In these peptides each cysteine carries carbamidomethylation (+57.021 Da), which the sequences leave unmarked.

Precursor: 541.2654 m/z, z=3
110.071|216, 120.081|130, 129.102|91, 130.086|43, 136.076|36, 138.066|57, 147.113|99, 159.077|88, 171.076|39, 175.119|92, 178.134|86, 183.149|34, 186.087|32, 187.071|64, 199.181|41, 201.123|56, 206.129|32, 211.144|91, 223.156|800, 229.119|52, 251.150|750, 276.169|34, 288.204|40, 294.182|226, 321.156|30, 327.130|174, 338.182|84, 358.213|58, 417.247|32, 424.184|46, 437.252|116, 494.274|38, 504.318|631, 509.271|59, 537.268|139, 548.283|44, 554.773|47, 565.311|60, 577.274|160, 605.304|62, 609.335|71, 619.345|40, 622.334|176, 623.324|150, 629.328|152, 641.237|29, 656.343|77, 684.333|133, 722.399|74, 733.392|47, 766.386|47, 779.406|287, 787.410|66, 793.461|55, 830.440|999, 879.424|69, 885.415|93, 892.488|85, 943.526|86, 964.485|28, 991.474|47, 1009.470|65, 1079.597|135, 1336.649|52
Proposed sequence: DAVDIVENHPDEIR
Estimated confidence: 0.90
Formula: C68H108N20O26
Share of listed intensity explained: 11%
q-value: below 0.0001
Source protein: Uncharacterized protein (g.31530, A0A1B6GWY4)
Residues: 78-91
Observed mass: 1620.774 Da
Order not fixed by the main ion series: D1-A2, D4-I5, E7-N8, P10-D11
What each peak is:
| m/z | ion |
|---|---|
| 110.07 | imm(H) |
| 159.08 | a2 |
| 175.12 | y1 |
| 187.07 | b2 |
| 288.20 | y2 |
| 417.25 | y3 |
| 554.77 | y9(2+) |
| 629.33 | y5 |
| 766.39 | y6 |
| 1009.47 | y8 |
| 1336.65 | y11 |
Probable co-eluting peptide: HLPNDPLFK (2+, m/z 540.80): y1 147.11, b2 251.15, y2 294.18, y4 504.32, b5 577.27, y5 619.35, y6 733.39, b7 787.41, y7 830.44, y8 943.53

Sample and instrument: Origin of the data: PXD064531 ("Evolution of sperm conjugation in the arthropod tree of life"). Protease for the digest: trypsin. For these measurements the instrument was Orbitrap Fusion Lumos.